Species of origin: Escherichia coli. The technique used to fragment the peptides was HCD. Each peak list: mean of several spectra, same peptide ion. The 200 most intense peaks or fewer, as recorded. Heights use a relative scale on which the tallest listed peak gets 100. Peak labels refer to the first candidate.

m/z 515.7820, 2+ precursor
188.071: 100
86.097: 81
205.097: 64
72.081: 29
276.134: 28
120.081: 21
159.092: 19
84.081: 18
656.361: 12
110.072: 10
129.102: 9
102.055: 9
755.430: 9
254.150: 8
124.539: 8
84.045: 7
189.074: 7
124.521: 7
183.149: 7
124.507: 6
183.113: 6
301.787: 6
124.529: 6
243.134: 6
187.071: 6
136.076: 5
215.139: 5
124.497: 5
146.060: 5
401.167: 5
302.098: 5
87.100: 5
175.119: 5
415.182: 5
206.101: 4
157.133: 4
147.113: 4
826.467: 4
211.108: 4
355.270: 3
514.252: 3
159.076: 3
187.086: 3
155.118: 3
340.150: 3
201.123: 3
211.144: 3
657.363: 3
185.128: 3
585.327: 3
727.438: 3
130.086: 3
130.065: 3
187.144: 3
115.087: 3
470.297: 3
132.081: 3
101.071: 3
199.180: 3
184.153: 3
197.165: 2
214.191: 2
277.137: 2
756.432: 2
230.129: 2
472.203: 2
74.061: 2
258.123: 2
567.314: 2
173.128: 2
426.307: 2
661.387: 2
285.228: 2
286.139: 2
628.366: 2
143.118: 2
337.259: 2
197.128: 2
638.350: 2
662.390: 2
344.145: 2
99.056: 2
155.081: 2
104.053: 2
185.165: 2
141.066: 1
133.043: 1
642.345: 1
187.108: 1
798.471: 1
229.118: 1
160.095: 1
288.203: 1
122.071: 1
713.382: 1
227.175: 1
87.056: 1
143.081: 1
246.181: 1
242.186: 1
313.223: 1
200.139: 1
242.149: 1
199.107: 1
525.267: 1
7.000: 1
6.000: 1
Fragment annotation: 205.097 = y1, 276.134 = y2, 242.186 = b2, 355.270 = b3, 470.297 = b4, 585.327 = b5, 656.361 = b6, 755.430 = b7, 826.467 = b8, 187.086 = y1-H2O, 258.123 = y2-H2O, 337.259 = b3-H2O, 567.314 = b5-H2O, 638.350 = b6-H2O, 214.191 = a2, 628.366 = a6, 727.438 = a7, 798.471 = a8, 159.076 = internal DA-CO, 187.071 = internal DA, 199.180 = internal LI-CO, 201.123 = internal ID-CO, 227.175 = internal LI, 229.118 = internal ID, 242.149 = internal AVA, 286.139 = internal DAV, 302.098 = internal DDA, 344.145 = internal IDD, 401.167 = internal DDAV, 415.182 = internal IDDA, 72.081 = immonium V, 84.081 = immonium K-NH3, 86.097 = immonium L/I, 159.092 = immonium W, 87.100 = immonium L/I 13C, 160.095 = immonium W 13C, 206.101 = y1 13C, 277.137 = y2 13C, 657.363 = b6 13C, 756.432 = b7 13C
Putative peptide: KLIDDAVAW
Confidence: high
Formula: C48H75N11O14; Theoretical neutral mass: 1029.5495 Da; Explained intensity: 50%; Bond coverage: 7 of 8; Source protein: Transaldolase B (talB, P0A870); Position in protein: 50-58; Species: Escherichia coli; Order taken from the database: K1-L2